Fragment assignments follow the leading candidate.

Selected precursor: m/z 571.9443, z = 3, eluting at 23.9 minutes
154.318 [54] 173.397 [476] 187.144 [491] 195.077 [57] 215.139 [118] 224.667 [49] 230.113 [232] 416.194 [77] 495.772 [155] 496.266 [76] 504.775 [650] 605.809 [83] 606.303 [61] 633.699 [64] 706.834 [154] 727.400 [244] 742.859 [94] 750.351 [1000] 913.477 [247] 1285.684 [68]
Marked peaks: y7^2 504.775; y9^2 605.809; y11^2 706.834; y12^2 750.351; b2 215.139; y7-NH3^2 496.266; a2 187.144
Proposed sequence: TLSSDSDW[Oxidation]RYVNVR, probability 0.35
Observed mass: 1712.811 Da

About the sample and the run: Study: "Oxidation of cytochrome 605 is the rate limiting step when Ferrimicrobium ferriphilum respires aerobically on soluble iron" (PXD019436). Sample source (organism): Ferrimicrobium acidiphilum DSM 19497. Conditions of this sample: run type: fraction series; strain: DSM 19497; material: cells; fraction: basic reverse phase fraction 07. Protein cleavage by trypsin. Recorded with HCD fragmentation (instrument: Orbitrap Fusion).